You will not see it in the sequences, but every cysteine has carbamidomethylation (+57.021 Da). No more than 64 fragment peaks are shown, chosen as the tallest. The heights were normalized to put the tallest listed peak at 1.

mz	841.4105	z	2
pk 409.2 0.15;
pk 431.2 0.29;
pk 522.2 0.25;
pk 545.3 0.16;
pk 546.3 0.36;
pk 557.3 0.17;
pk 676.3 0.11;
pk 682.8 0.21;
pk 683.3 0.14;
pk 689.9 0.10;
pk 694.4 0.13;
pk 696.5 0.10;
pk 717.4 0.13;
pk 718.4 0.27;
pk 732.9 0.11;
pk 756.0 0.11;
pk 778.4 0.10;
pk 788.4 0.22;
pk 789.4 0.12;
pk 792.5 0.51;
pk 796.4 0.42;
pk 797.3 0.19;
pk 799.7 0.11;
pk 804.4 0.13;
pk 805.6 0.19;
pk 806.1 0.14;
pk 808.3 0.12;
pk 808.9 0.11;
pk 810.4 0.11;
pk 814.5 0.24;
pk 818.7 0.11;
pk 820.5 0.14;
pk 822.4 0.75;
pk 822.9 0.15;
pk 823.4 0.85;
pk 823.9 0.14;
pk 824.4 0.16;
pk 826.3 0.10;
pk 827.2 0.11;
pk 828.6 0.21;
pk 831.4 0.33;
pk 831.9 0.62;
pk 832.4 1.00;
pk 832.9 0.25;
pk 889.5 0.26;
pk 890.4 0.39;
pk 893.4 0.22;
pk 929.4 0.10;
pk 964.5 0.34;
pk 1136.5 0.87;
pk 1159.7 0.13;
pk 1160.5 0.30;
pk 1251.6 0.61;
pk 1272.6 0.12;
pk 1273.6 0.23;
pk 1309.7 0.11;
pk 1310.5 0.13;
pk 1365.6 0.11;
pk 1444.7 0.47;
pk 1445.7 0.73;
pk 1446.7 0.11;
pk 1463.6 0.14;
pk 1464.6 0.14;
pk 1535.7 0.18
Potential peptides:
  HVGDLGNVTAGDDNVAK (confidence 0.99)
Error: -0.2 ppm
Backbone bonds with an ion: 11 of 16
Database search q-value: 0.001
Observed mass: 1680.806 Da
Stretches of unproven order: H1-V2, G3-D4, G6-V8, G11-D12
Assignments: 431.2 is y4, 546.3 is y5, 718.4 is y7, 890.4 is y9, 1160.5 is y12, 1273.6 is y13, 1445.7 is y15, 409.2 is b4, 522.2 is b5, 792.5 is b8, 893.4 is b9, 964.5 is b10, 1136.5 is b12, 1251.6 is b13, 1365.6 is b14, 1464.6 is b15, 732.9 is b15++, 1535.7 is b16, 676.3 is b7-NH3, 832.4 is p-H2O++, 1446.7 is y15 M+1

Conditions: Adult wild-type Medaka were either sham-exposed or acutely exposed to 0.5 Gy of caesium-137 gamma radiation, then dissected 24 h later into carcasses, organs and intestines. Tissue proteomes were compared by SDS-PAGE lane fractionation, in-gel tryptic digestion and LC-MS/MS to find radiation-responsive proteins. Proteins were cut into peptides with trypsin. Low-resolution MS/MS; allow 0.5 m/z on fragment masses.